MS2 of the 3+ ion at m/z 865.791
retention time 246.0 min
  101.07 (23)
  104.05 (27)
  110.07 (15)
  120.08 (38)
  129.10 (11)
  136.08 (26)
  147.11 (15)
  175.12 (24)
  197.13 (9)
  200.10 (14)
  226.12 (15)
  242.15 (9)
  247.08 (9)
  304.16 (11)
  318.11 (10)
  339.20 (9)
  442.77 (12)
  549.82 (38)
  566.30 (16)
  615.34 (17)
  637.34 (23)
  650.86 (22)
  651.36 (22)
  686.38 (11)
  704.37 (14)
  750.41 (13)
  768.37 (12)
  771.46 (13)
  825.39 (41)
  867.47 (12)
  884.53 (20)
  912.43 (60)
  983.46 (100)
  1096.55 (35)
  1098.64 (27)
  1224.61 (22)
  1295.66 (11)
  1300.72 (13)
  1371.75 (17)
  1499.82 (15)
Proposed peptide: YLRLPQLVDMAAQIASGMAYVER (confident)
Modified residues: none; Theoretical neutral mass: 2594.3349 Da; Share of listed intensity explained: 87%; Bonds covered: 15 of 22; Protein: Proto-oncogene tyrosine-protein kinase Src (SRC, P12931); Position in protein: 360-382; Observed mass: 2594.351 Da
Ions assigned: 983.46 y(9)+ | 912.43 y(8)+ | 825.39 y(7)+ | 549.82 b(9)++ | 1096.55 y(10)+ | 104.05 imm(M) | 1098.64 b(9)+ | 136.08 imm(Y) | 175.12 y(1)+ | 101.07 imm(Q) | 637.34 y(5)+ | 651.36 b(11)++ 13C | 1224.61 y(11)+ | 650.86 b(11)++ | 884.53 b(7)+ | 615.34 b(10)++ | 1371.75 b(12)+ | 566.30 y(4)+ | 1499.82 b(13)+ | 226.12 int. PQ | 200.10 int. AQ | 750.41 b(13)++ | 771.46 b(6)+ | 1300.72 b(11)+ | 768.37 y(6)+ | 442.77 b(7)++ | 686.38 b(12)++ | 304.16 y(2)+ | 1295.66 y(12)+ | 318.11 int. DMA | 339.20 int. LPQ | 247.08 int. DM | 242.15 int. QL

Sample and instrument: The biological source of the sample is Homo sapiens. The proteins underwent trypsin digestion. Fragmented by HCD.